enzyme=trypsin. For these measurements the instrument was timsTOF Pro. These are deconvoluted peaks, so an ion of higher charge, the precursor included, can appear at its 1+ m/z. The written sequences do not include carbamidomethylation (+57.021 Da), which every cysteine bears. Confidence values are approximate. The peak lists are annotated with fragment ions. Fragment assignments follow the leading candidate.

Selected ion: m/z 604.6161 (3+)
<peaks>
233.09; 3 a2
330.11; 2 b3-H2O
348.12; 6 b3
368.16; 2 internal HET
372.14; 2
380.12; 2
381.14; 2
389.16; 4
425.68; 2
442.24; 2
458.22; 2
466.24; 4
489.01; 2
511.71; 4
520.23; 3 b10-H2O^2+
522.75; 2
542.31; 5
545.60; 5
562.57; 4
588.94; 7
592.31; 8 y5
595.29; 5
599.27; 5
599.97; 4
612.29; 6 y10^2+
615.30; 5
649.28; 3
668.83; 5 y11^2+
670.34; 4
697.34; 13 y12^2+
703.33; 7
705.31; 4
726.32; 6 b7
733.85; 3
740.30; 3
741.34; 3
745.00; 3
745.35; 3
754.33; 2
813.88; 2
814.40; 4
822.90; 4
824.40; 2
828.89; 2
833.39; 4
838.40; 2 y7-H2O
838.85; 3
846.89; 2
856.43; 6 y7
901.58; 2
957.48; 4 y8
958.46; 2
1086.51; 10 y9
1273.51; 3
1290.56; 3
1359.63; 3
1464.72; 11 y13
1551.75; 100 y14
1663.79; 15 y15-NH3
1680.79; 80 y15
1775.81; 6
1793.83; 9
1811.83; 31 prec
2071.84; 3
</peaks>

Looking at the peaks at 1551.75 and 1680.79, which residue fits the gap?
Observed difference: 129.04. Matching residue: glutamate (E). Residue mass: 129.04.

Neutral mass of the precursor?
From (m/z − 1.00728) × 3 we get 1810.826 Da.

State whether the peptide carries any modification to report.
No, none to report.

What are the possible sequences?
MESAGIHETTYNSIMK
Chance of being right: 0.99

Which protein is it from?
Actin, alpha skeletal muscle (ACTA1, P68133), residues 271 to 286; number of other genes with the same peptide: 3.

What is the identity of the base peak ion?
That peak, m/z 1551.75, is y14: the last 14 residues (SAGIHETTYNSIMK), charge 1+.